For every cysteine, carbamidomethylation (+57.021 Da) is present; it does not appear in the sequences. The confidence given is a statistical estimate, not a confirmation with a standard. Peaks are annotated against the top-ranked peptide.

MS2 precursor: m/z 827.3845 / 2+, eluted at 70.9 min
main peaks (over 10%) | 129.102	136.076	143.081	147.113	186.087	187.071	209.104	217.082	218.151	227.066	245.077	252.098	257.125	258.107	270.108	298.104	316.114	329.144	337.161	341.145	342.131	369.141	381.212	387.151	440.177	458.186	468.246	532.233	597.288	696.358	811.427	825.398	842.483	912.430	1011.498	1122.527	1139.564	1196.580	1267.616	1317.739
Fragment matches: 147.11 y1 +K, 218.15 y2 +A, 381.21 y3 +Y, 468.25 y4 +S, 597.29 y5 +E, 696.36 y6 +V, 825.40 y7 +E, 912.43 y8 +S, 1011.50 y9 +V, 1139.56 y10 +Q, 1196.58 y11 +G, 1267.62 y12 +A, 245.08 b2 +ED, 316.11 b3 +A, 387.15 b4 +A, 458.19 b5 +A, 129.10 y1-H2O, 1122.53 y10-NH3, 227.07 b2-H2O, 298.10 b3-H2O, 369.14 b4-H2O, 440.18 b5-H2O, 217.08 a2, 143.08 internal AA, 186.09 internal GQ, 187.07 internal DA, 257.13 internal AGQ, 258.11 internal DAA, 329.14 internal DAAA, 136.08 imm Y
Candidates, best first:
* EDAAAGQVSEVESYAK [almost certain]
Mods: none
Formula: C69H108N18O29
Theoretical neutral mass: 1652.7530 Da
Share of listed intensity explained: 82%
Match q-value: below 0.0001
Protein match: Auxiliary transport protein, membrane fusion protein (MFP) family protein (HCBAA847_2114, A0AAI8MQ47)
Observed mass: 1652.754 Da

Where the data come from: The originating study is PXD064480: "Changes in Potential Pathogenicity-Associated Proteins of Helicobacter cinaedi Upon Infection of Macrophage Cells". Sample species: Helicobacter cinaedi CCUG 18818 = ATCC BAA-847. Sample conditions: strain: ATCC BAA-847. Proteins were subjected to digestion with trypsin. MS used: Q Exactive HF.